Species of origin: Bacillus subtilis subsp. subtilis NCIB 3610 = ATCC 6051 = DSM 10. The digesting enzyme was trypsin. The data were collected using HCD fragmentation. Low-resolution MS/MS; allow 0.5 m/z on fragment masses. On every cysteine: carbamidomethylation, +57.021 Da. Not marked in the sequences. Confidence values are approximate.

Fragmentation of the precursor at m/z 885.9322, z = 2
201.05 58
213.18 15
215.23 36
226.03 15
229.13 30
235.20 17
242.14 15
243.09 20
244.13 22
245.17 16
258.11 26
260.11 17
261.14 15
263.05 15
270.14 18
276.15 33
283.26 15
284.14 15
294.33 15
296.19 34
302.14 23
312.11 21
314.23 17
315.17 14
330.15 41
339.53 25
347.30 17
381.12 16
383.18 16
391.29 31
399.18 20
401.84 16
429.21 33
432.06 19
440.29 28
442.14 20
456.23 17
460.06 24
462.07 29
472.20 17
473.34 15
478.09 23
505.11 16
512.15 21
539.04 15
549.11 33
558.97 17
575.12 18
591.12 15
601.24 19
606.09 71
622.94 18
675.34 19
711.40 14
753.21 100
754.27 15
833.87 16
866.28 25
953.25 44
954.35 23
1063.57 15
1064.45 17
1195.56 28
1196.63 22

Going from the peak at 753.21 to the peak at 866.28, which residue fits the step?
The two peaks differ by 113.07; this matches leucine or isoleucine (L/I), residue mass 113.08.

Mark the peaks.
y2 +EK (276.15), y3 +D (391.29), y4 +A (462.07), y5 +S (549.11), y6 +G (606.09), y7 +F (753.21), y8 +I (866.28), y9 +S (953.25), y11 +NQ (1195.56), b2 +VT (201.05), b3 +L (314.23), b4 +D (429.21), y2-H2O (258.11), b3-H2O (296.19), y7+i (754.27), y9+i (954.35), y11+i (1196.63)

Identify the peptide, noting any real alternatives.
#1 VTLDFNQSIFGSADEK [0.99]

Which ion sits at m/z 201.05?
Identity of m/z 201.05: b2 - the first 2 residues (VT), charge 1+.